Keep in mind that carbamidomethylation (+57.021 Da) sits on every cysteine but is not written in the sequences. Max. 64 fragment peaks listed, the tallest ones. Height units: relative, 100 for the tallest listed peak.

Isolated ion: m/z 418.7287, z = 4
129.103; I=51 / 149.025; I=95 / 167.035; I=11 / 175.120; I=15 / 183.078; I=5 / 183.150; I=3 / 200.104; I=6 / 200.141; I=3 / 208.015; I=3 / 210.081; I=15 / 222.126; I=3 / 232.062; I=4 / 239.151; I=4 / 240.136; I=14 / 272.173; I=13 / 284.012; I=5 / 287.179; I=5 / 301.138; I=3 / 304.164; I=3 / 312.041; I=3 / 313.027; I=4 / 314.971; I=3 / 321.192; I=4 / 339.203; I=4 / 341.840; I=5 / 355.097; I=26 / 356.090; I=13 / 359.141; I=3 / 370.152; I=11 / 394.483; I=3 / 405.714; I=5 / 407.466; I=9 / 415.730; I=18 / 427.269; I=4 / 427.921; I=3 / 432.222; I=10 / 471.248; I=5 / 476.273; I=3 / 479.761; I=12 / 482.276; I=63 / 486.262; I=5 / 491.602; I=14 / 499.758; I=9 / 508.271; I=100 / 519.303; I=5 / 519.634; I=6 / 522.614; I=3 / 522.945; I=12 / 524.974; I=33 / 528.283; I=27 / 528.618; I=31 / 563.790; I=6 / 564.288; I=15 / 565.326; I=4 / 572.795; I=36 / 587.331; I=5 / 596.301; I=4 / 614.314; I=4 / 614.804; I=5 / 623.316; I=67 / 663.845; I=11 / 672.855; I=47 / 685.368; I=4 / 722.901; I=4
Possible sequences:
1. AQKVTEGQQERLER	confident, 99%
Calculated mass: 1670.8700 Da | Mass error: +9.4 ppm | Cleavages seen: 10 of 13 | Source protein: Transcription intermediary factor 1-beta (TRIM28, Q13263) | Residues: 317-330 | Species: Homo sapiens | Precursor neutral mass: 1670.886 Da | Order not fixed by the main ion series: A1-Q2, Q9-E10, R11-L12
Fragment matches: 508.271: y8++, 623.316: y10++, 672.855: y11++, 572.795: y9++, 528.283: int. ERLE, 415.730: y6++, 175.120: y1, 491.602: y12+++, 479.761: y7++, 663.845: y11-H2O++, 499.758: y8-NH3++, 200.104: b2, 563.790: y9-H2O++, 614.804: y10-NH3++, 183.078: b2-NH3, 287.179: y4++, 471.248: y7-NH3++, 614.314: y10-H2O++, 427.269: b4, 685.368: y5-NH3, 304.164: y2

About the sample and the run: The sample was obtained from Homo sapiens. Note that fragmentation was by HCD.